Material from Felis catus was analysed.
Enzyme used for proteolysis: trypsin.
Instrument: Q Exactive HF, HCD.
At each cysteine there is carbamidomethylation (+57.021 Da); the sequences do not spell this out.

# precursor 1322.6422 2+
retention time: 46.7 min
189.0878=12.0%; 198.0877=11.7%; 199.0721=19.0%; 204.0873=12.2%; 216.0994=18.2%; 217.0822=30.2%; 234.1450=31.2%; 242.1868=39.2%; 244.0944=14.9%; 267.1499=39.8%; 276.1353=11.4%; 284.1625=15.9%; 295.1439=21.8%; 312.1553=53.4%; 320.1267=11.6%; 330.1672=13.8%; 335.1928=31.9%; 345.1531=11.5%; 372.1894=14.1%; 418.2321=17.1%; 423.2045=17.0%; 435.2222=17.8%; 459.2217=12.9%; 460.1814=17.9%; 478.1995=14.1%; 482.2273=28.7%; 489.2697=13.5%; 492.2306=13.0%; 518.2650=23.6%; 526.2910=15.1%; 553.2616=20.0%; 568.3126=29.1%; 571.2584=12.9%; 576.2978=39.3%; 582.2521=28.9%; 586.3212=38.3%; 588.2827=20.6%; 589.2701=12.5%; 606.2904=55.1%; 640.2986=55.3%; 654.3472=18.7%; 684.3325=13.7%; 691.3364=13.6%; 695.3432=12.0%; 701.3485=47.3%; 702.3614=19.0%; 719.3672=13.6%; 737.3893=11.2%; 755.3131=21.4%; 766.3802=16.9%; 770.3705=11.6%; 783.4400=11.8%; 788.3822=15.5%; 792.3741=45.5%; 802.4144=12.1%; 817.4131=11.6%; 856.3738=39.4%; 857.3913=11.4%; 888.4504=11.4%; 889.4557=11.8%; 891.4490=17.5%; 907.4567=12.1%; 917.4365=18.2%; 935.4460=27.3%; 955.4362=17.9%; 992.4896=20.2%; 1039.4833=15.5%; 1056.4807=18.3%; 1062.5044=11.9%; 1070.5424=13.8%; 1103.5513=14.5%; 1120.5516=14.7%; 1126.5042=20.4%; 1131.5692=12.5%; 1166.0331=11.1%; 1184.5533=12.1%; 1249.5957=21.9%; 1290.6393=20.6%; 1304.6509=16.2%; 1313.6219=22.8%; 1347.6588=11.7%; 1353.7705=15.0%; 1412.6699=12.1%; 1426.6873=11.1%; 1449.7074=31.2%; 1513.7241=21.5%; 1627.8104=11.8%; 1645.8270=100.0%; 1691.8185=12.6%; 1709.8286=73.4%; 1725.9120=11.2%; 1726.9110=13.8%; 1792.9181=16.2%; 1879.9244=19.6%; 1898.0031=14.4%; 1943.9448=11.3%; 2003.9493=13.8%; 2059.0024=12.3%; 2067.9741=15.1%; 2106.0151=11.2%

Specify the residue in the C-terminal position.
That is lysine (K).

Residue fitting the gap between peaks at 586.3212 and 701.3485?
Here the gap is 115.0273, a match for aspartate (D) with its residue mass of 115.0269.

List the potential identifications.
- DTLKQDSFPVSLEQTVTDSAM(+15.99)TSK: 99%

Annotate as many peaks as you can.
189.0878: a2, 199.0721: b2-H2O, 217.0822: b2, 234.1450: y2, 284.1625: int. PVS, 312.1553: b3-H2O, 320.1267: int. AM(+15.99)T, 330.1672: b3, 335.1928: y3, 372.1894: int. KQD, 418.2321: y4-CH4SO, 459.2217: int. KQDS, 482.2273: y4, 489.2697: y5-CH4SO, 526.2910: int. PVSLE, 553.2616: y5, 568.3126: b5-H2O, 576.2978: y6-CH4SO, 586.3212: b5, 640.2986: y6, 654.3472: int. PVSLEQ, 684.3325: b6-NH3, 701.3485: b6, 755.3131: y7, 770.3705: b7-H2O, 788.3822: b7, 792.3741: y8-CH4SO, 856.3738: y8, 891.4490: y9-CH4SO, 907.4567: a8, 917.4365: b8-H2O, 935.4460: b8, 955.4362: y9, 992.4896: y10-CH4SO, 1056.4807: y10, 1120.5516: y11-CH4SO, 1131.5692: b10, 1184.5533: y11, 1249.5957: b23++, 1290.6393: prec-CH4SO++, 1313.6219: prec-H2O++, 1426.6873: y13, 1449.7074: y14-CH4SO, 1513.7241: y14, 1645.8270: y16-CH4SO, 1691.8185: y16-H2O, 1709.8286: y16, 1879.9244: y18-CH4SO, 1943.9448: y18